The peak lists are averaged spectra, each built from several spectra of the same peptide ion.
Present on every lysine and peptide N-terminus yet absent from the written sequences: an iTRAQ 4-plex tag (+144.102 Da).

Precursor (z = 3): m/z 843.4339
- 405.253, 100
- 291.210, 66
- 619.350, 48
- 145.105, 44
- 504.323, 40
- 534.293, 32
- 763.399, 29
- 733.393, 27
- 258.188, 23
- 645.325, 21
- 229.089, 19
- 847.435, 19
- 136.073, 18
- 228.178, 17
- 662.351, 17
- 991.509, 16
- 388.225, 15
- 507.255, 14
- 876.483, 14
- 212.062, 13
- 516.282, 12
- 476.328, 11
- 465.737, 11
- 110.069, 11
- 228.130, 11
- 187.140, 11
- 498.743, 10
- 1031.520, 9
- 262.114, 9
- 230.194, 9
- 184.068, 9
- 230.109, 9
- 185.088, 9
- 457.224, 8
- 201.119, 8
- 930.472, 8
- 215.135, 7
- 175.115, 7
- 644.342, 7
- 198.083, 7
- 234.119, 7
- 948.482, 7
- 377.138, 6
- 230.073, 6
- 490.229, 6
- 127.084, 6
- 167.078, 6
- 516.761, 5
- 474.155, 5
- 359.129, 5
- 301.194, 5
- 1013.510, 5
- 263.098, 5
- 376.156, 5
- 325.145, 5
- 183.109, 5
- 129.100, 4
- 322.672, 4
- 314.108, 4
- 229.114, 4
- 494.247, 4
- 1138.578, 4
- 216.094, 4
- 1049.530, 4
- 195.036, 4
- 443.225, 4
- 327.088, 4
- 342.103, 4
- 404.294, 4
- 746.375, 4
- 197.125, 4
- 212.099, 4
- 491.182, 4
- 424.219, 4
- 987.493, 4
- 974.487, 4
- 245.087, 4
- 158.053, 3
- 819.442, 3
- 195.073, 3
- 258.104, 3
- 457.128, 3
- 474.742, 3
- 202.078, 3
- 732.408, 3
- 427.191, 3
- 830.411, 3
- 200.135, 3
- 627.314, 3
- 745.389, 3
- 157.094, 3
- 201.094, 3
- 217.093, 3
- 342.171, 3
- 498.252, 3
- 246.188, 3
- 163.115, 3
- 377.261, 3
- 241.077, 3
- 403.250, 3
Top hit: LFVDNNTTLNNFDLTQENK
ID confidence: very high
PTMs: only the fixed ones | Calculated mass: 2527.2798 Da | Matched intensity: 75% | Backbone bonds with an ion: 15 of 18 | Stretches of unproven order: L9-N11, E17-N18
Peak labels: 145.105: whole tag, 187.140: internal TL-CO, 197.125: internal TL-H2O, 198.083: internal NT-H2O, 200.135: internal LN-CO, 201.094: internal NN-CO, 201.119: internal DL-CO, 202.078: internal DN-CO, 212.099: internal TQ-H2O, 215.135: internal TL, 216.094: internal NT, 228.130: internal LN, 229.089: internal NN, 229.114: internal DL, 230.073: internal DN, 230.109: internal TQ, 230.194: a1, 234.119: internal NF-CO, 258.104: internal QE, 258.188: b1, 262.114: internal NF, 263.098: internal FD, 291.210: y1, 322.672: y4-H2O 2+, 342.171: internal LNN, 376.156: internal NNF, 377.138: internal NFD, 377.261: a2, 388.225: y2-NH3, 405.253: b2, 443.225: internal TLNN, 476.328: a3, 490.229: internal NFDL, 491.182: internal NNFD, 504.323: b3, 516.282: y3-H2O, 534.293: y3, 619.350: b4, 644.342: y4-H2O, 645.325: y4-NH3, 662.351: y4, 733.393: b5, 745.389: y5-H2O, 746.375: y5-NH3, 763.399: y5, 819.442: a6, 830.411: b6-NH3, 847.435: b6, 876.483: y6, 930.472: b7-H2O, 948.482: b7, 974.487: y7-NH3, 991.509: y7, 1031.520: b8-H2O, 1049.530: b8, 1138.578: y8

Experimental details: The sample comes from Plasmodium falciparum. Precursors were fragmented using HCD.